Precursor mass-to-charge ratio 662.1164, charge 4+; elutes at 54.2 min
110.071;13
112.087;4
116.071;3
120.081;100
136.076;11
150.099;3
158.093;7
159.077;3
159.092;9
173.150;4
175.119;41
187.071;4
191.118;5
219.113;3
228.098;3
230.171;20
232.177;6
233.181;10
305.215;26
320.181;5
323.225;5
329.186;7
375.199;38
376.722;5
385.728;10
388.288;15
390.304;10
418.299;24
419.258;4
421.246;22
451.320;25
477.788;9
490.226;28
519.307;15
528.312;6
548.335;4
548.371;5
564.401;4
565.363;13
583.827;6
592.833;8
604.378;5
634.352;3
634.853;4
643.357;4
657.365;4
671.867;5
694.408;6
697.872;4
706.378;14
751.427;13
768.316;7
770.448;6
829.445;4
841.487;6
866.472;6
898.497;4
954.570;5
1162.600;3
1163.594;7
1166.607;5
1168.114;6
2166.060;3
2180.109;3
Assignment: (+304.21)-IWFDK(+304.21)FK(+304.21)YDDAER, probability 98%
Precursor mass error: -4.0 ppm
Explained intensity: 49%
Cleavages seen: 7 of 12
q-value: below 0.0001
From protein: Elongation factor 1-delta (EEF1D, P29692)
Neutral mass: 2644.436 Da
Order not fixed by the main ion series: F3-D4, K5-K7, Y8-D9, A11-E12
Fragment annotation: 175.119 y1+ | 375.199 y3+ | 490.226 y4+ | 768.316 y6+ | 418.299 b1+ | 604.378 b2+ | 866.472 b4+ | 158.093 y1-NH3+ | 390.304 a1+ | 159.077 int DA-CO | 187.071 int DA | 548.335 int DK(+304.21) | 112.087 Imm-R-NH3 | 120.081 Imm-F | 136.076 Imm-Y | 159.092 Imm-W | 305.215 whole tag
Further peaks fit a co-eluting peptide: (+304.21)-NHTLALTETGSVFAFGENK(+304.21)/4 at m/z 661.86, with 451.320 y1+ | 565.363 y2+ | 657.365 b3+ | 694.408 y3+ | 751.427 y4+ | 770.448 b4+ | 841.487 b5+ | 898.497 y5+ | 954.570 b6+

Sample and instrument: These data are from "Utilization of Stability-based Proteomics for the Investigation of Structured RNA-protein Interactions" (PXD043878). In terms of species, the sample is from Homo sapiens. Recorded for this sample: strain: LNCaP; material: nuclear lysate. Enzyme used for proteolysis: trypsin. Instrument: Orbitrap Exploris 480, HCD.